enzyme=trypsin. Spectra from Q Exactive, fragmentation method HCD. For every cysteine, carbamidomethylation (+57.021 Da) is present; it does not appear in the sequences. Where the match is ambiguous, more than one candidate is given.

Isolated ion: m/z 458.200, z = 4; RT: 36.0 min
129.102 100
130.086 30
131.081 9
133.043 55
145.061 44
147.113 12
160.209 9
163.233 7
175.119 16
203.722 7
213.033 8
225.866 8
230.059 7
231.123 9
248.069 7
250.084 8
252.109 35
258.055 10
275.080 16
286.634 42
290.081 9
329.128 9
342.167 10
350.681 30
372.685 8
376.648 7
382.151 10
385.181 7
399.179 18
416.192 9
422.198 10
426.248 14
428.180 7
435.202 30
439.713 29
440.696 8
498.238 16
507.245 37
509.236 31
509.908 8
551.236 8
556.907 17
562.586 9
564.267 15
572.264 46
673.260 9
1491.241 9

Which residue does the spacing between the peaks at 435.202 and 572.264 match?
Difference 137.062, in line with histidine (H) (residue mass 137.059).

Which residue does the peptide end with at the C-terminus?
It is lysine (K).

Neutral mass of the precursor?
1828.771 Da; that is (m/z − 1.00728) times 4.

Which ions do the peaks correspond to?
y1-H2O 129.10, imm. C(cam) 133.04, y4 572.26, b2 145.06, y4²⁺ 286.63, y8²⁺ 507.25, internal HN 252.11, y12³⁺ 509.24, y1-NH3 130.09, y3 435.20, y5²⁺ 350.68, internal NFH 399.18, internal CN 275.08, y8-H2O²⁺ 498.24, y9²⁺ 564.27, y1 147.11, y5-NH3²⁺ 342.17, y10³⁺ 422.20, internal NPTD 428.18, internal SC-H2O 230.06, internal SC 248.07

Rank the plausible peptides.
GSCNFHNPTDKHCQK (prob. 99%)

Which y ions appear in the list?
y1, y3, y4, y5, y8, y9, y10 and y12.

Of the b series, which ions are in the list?
b2.

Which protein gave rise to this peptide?
Carboxypeptidase (TRIADDRAFT_51073, B3SBA2, Trichoplax adhaerens), residues 224 to 238.